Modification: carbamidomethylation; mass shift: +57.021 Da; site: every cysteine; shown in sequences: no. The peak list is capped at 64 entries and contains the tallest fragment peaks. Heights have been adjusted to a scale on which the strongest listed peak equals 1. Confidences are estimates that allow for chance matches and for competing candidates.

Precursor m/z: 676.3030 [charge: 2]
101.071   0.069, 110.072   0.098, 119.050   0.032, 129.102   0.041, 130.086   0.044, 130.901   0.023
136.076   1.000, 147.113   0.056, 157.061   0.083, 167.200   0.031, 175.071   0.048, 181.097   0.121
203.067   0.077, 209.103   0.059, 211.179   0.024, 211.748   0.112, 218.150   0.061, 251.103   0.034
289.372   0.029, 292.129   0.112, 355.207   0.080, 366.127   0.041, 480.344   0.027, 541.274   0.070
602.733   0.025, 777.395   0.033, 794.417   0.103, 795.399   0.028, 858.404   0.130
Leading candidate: SDYQGM[+15.9949]LGEHAK 0.99
Modified residues: oxidation on M6
Elemental formula: C56H86N16O21S
Calculated monoisotopic mass: 1350.5874 Da
Precursor error: +3.0 ppm
Share of listed intensity explained: 78%
Bonds covered: 7 of 11
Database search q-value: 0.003
Protein: Peptidoglycan-associated lipoprotein (opcL, Q0K7W6)
Protein positions: 77-88
Organism: Cupriavidus necator
Measured neutral mass: 1350.591 Da
Order taken from the database: S1-D2, G5-L7, G8-E9
Peak annotations:
| m/z | ion |
|---|---|
| 101.071 | imm(Q) |
| 110.072 | imm(H) |
| 129.102 | y1-H2O+ |
| 130.086 | y1-NH3+ |
| 136.076 | imm(Y) |
| 147.113 | y1+ |
| 175.071 | a2+ |
| 203.067 | b2+ |
| 209.103 | HA internal |
| 218.150 | y2+ |
| 292.129 | YQ internal |
| 355.207 | y3+ |
| 366.127 | b3+ |
| 541.274 | y5+ |
| 794.417 | y8-CH4SO+ |
| 858.404 | y8+ |

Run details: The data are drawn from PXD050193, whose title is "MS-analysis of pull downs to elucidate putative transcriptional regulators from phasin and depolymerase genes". Origin (species): Cupriavidus necator H16. Conditions of this sample: strain: Re2058/pCB113 (derived from H16); material: promoter pull-down eluate from crude protein extract; medium: mineral salts medium with canola oil and urea; treatment: promoter DNA pull-down. Protein digestion was performed with trypsin. Note that the instrument was Q Exactive HF. Processing: isotope clusters collapsed and converted to charge 1; other peaks left as measured.